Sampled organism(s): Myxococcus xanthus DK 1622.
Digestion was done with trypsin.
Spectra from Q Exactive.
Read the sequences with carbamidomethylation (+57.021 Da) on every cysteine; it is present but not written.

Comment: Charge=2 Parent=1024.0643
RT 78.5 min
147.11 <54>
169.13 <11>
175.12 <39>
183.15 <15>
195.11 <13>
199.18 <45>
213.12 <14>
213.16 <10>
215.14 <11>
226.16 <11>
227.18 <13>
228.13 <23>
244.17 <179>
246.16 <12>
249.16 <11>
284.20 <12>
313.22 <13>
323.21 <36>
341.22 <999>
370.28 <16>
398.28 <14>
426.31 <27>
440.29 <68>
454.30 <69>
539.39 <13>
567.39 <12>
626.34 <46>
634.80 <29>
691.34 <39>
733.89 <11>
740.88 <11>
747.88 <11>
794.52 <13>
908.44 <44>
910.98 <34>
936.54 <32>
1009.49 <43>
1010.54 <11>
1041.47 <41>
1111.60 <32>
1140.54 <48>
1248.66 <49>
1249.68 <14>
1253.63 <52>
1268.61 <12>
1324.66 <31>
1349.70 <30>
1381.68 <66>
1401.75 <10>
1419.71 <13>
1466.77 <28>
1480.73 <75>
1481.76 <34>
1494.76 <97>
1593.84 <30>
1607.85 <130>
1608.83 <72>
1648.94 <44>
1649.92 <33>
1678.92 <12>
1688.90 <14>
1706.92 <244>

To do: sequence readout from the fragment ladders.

Precursor record: m/z 1024.0643 | charge 2+ | neutral mass 2046.114 Da.

y series, read from the C-terminus, starting from water plus a proton (19.018):
y1 147.11: +128.09 = K
y2 244.17: +97.06 = P
y4 440.29: +196.12 = a gap, perhaps P + V
y? 794.52: +354.23 = a gap, left open
y? 1111.60: +317.08 = a gap, left open
y? 1248.66: +137.06 = H
y? 1349.70: +101.04 = T
y? 1593.84: +244.14 = a gap, perhaps F + P, or L/I + M
Mass difference, last y ion to MH+: 453.28 = a gap, left open

b series from the N-terminal end, starting value H+ (1.007):
b2 227.18: +226.17 = possibly L/I + L/I
b3 284.20: +57.02 = G
b4 341.22: +57.02 = G
b5 454.30: +113.08 = L/I
b6 567.39: +113.09 = L/I
b? 936.54: +369.15 = a gap, left open
b? 1253.63: +317.09 = a gap, left open
b? 1324.66: +71.03 = A
b? 1381.68: +57.02 = G
b? 1494.76: +113.08 = L/I
b? 1607.85: +113.09 = L/I
b? 1706.92: +99.07 = V
Subtract the last b ion from the whole peptide (MH+, less water): 322.19 = a gap, left open

Joining the ladders at b 567.39 and y 1349.70: 131.04 = M
Joining the ladders at b 1706.92 and y 244.17: 97.04 = P

What the steps support is [226.17]GGLLMTH[317.09]AGLLVPPK; they leave the rest open. Mass does not tell L from I, so L stands for either.

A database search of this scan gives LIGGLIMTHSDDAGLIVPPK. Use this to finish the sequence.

226.17: LI, 226.168 by calculation
317.09: SDD, 317.086 by calculation
Its calculated mass is 2046.118 Da, and the precursor gives 2046.114.

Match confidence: almost certain, 99%
Peak assignments:
147.11	y1+
195.11	internal PP
199.18	a2+
213.16	internal IV
226.16	y2-H2O+
227.18	b2+
228.13	internal IGG
244.17	y2+
284.20	b3+
313.22	a4+
323.21	b4-H2O+
341.22	b4+
426.31	a5+
440.29	y4+
454.30	b5+
539.39	a6+
567.39	b6+
691.34	b14++
740.88	y14++
747.88	b15++
794.52	y8+
910.98	y18++
936.54	b9+
1111.60	y11+
1248.66	y12+
1253.63	b12+
1324.66	b13+
1349.70	y13+
1381.68	b14+
1466.77	a15+
1494.76	b15+
1593.84	y15+
1607.85	b16+
1678.92	a17+
1688.90	b17-H2O+
1706.92	b17+